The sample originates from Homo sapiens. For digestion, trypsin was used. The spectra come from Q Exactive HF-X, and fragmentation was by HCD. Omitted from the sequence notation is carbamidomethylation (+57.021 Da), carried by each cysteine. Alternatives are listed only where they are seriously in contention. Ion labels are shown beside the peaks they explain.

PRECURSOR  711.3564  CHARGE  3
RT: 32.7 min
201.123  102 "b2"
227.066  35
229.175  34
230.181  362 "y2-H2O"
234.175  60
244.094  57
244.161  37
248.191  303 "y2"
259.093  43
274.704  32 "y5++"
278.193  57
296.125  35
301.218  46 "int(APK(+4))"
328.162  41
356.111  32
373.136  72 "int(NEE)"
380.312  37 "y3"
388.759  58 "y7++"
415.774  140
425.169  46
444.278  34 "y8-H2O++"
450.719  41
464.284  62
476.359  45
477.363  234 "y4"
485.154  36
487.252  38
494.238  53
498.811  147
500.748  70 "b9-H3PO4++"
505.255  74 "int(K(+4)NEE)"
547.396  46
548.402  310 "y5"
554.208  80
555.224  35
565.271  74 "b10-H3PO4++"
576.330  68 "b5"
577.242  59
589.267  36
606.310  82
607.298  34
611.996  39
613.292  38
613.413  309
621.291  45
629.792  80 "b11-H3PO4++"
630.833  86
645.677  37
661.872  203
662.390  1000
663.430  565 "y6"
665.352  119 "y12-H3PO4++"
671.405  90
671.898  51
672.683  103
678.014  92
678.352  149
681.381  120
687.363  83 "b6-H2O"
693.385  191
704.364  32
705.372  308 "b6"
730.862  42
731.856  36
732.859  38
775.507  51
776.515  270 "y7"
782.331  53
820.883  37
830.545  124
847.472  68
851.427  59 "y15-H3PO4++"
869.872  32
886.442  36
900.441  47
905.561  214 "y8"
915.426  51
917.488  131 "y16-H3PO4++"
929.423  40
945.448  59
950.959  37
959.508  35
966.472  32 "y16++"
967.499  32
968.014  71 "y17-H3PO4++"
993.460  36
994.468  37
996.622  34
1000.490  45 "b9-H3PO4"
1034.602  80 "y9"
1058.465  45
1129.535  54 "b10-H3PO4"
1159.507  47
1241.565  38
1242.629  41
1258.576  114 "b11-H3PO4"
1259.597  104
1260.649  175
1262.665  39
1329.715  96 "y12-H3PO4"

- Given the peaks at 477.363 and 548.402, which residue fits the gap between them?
  Difference 71.039, in line with alanine (A) (residue mass 71.037).

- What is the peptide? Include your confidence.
  VTK(+4)NEEPS(ph)EEEIDAPK(+4)PK(+4) (0.99)

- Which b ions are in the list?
  b2, b5 and b6.

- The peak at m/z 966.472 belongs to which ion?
  m/z 966.472 represents y16++, namely the last 16 residues (KNEEPSEEEIDAPKPK), charge 2+.

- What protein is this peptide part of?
  Nucleolar RNA helicase 2 (DDX21, Q9NR30), residues 114 to 131.